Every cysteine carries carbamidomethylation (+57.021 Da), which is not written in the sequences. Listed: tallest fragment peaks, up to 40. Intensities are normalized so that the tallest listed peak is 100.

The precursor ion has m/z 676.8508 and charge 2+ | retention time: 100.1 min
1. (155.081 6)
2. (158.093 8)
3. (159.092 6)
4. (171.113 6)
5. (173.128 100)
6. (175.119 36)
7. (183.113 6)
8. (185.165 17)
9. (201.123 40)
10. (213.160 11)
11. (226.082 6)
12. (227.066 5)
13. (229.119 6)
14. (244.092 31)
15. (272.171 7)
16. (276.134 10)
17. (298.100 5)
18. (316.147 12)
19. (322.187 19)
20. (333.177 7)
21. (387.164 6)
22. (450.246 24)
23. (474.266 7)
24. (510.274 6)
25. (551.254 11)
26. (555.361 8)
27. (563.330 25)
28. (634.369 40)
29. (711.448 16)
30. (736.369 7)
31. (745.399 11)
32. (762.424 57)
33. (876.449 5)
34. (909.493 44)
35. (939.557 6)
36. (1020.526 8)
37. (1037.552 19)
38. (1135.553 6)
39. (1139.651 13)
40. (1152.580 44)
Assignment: SIDQFQALQFR, probability 99%
Elemental formula: C61H93N17O18; Explained intensity: 77%; Backbone bonds with an ion: 9 of 10; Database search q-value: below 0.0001; Protein: Acyl-CoA dehydrogenase (SPO2211, Q5LRB8); Position in protein: 272-282; Measured neutral mass: 1351.687 Da
Annotated peaks: 175.119: y1 | 322.187: y2 | 450.246: y3 | 563.330: y4 | 634.369: y5 | 762.424: y6 | 909.493: y7 | 1037.552: y8 | 1152.580: y9 | 201.123: b2 | 316.147: b3 | 158.093: y1-NH3 | 745.399: y6-NH3 | 1020.526: y8-NH3 | 1135.553: y9-NH3 | 183.113: b2-H2O | 173.128: a2 | 229.119: internal ID | 244.092: internal DQ | 276.134: internal QF

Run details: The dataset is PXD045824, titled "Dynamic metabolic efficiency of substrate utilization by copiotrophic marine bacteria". Species listed for the study: Alteromonas macleodii and Ruegeria pomeroyi DSS-3. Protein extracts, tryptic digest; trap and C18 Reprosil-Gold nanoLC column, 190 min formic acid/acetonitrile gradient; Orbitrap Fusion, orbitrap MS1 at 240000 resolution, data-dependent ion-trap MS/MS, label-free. Recorded for this sample: strain: DSS-3; material: cells; medium: acetate. Cleaved with trypsin. Spectra from Orbitrap Fusion.